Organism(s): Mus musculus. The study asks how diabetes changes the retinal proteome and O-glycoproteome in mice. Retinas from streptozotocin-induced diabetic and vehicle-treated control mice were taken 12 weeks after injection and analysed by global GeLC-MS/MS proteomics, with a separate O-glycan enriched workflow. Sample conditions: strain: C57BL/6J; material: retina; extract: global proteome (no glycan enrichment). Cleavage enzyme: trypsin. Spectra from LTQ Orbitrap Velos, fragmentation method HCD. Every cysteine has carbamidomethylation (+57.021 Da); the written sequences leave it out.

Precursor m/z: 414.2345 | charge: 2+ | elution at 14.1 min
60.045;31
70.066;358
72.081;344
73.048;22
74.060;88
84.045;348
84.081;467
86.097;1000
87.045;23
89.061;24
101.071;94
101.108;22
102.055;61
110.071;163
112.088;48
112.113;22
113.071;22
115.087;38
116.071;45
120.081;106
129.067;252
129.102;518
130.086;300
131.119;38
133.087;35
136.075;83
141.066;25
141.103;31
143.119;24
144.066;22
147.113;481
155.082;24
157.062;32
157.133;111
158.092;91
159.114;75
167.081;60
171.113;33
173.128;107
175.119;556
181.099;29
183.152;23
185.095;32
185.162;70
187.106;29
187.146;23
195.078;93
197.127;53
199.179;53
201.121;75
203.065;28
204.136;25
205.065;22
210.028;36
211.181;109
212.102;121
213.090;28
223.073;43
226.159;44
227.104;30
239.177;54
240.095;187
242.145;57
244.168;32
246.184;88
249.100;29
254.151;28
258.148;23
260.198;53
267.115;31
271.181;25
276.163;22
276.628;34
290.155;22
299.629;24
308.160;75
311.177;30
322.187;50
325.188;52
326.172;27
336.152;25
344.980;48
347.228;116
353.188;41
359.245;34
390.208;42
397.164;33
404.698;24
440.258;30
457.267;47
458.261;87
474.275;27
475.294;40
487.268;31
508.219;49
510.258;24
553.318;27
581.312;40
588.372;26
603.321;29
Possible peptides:
1. (pyro)-QQLQTVK | very high, 98%
Modified residues: cyclisation to pyroglutamate on the N-terminus; Elemental formula: C36H62N10O12; Precursor mass error: -0.5 ppm; Bonds covered: 5 of 6; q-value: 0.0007; Protein's organism: Mus musculus; Neutral mass: 826.454 Da; Residues the ladder does not order: Q1-Q2
Peak annotations:
  72.081 immonium V
  74.060 immonium T
  84.045 a1
  84.081 immonium K-NH3
  86.097 immonium L/I
  101.071 immonium Q
  101.108 immonium K
  129.102 y1-H2O
  130.086 y1-NH3
  147.113 y1
  212.102 a2
  223.073 b2-NH3
  240.095 b2
  246.184 y2
  325.188 a3
  336.152 b3-NH3
  347.228 y3
  353.188 b3
  458.261 y4-NH3
  475.294 y4
  588.372 y5